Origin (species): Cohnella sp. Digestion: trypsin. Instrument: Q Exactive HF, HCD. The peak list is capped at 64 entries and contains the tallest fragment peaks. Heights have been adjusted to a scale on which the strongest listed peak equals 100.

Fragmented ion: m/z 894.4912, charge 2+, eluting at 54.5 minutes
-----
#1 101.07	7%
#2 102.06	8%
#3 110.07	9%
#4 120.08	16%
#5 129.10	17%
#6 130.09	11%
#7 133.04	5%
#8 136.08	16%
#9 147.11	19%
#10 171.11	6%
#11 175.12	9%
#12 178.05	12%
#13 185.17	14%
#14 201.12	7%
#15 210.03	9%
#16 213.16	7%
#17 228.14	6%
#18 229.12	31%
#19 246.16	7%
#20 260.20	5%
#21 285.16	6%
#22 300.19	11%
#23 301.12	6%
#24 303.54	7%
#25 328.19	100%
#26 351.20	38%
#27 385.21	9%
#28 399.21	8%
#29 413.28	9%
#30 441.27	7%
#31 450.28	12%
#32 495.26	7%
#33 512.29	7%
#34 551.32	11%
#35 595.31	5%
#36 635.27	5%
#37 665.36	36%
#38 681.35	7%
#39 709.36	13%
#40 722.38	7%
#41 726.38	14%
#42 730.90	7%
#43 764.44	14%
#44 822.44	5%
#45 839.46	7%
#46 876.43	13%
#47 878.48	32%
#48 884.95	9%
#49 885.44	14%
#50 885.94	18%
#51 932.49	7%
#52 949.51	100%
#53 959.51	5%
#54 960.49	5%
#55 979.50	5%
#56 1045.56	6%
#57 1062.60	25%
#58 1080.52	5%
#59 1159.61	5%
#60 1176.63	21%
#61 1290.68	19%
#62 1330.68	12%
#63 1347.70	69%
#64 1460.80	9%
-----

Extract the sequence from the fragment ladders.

Taking the precursor at m/z 894.4912 with its charge of 2+, we get a neutral mass of 1786.968 Da.

Start at 19.018 (water plus a proton) and follow the y series from the C-terminus:
y1 147.11: +128.09 = K
y3 351.20: +204.09 = a gap (could be F + G, in either order)
y4 450.28: +99.08 = V
y5 551.32: +101.04 = T
y6 665.36: +114.04 = N
y7 764.44: +99.08 = V
y8 878.48: +114.04 = N
y9 949.51: +71.03 = A
y10 1062.60: +113.09 = L/I
y11 1176.63: +114.03 = N
y12 1290.68: +114.05 = N
y13 1347.70: +57.02 = G
y14 1460.80: +113.10 = L/I
Beyond the last y ion, up to the whole peptide (MH+): 327.18 = a gap that this step does not resolve

The b series goes from the N-terminus, and its starting value is a proton (1.007):
b2 229.12: +228.11 = a gap (could be D + L/I, or E + V, or M + P, in either order)
b3 328.19: +99.07 = V
b4 441.27: +113.08 = L/I
b 726.38: +285.11 = a gap that this step does not resolve
b 839.46: +113.08 = L/I

These singly charged ions give only part of the sequence: <228.11>VLGNNLANVNTV<204.09>K. Mass does not tell L from I, so L stands for either.

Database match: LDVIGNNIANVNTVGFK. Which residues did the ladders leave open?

- LD: calculated 228.111, observed 228.11
- GF: calculated 204.090, observed 204.09
Total: 1786.958 Da calculated, 1786.968 Da from the precursor.

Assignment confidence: secure
Peak annotations: 120.08 -> immonium F | 129.10 -> y1-18 | 130.09 -> y1-17 | 147.11 -> y1 | 171.11 -> internal-IG | 185.17 -> internal-VI-28 | 201.12 -> a2 | 213.16 -> internal-VI | 228.14 -> internal-NI | 229.12 -> b2 | 285.16 -> internal-IGN | 300.19 -> a3 | 328.19 -> b3 | 351.20 -> y3 | 385.21 -> internal-DVIG | 413.28 -> a4 | 441.27 -> b4 | 450.28 -> y4 | 551.32 -> y5 | 595.31 -> b6-17 | 665.36 -> y6 | 709.36 -> b7-17 | 722.38 -> y14-17^2 | 726.38 -> b7 | 730.90 -> y14^2 | 764.44 -> y7 | 822.44 -> b8-17 | 839.46 -> b8 | 878.48 -> y8 | 932.49 -> y9-17 | 949.51 -> y9 | 1045.56 -> y10-17 | 1062.60 -> y10 | 1159.61 -> y11-17 | 1176.63 -> y11 | 1290.68 -> y12 | 1330.68 -> y13-17 | 1347.70 -> y13 | 1460.80 -> y14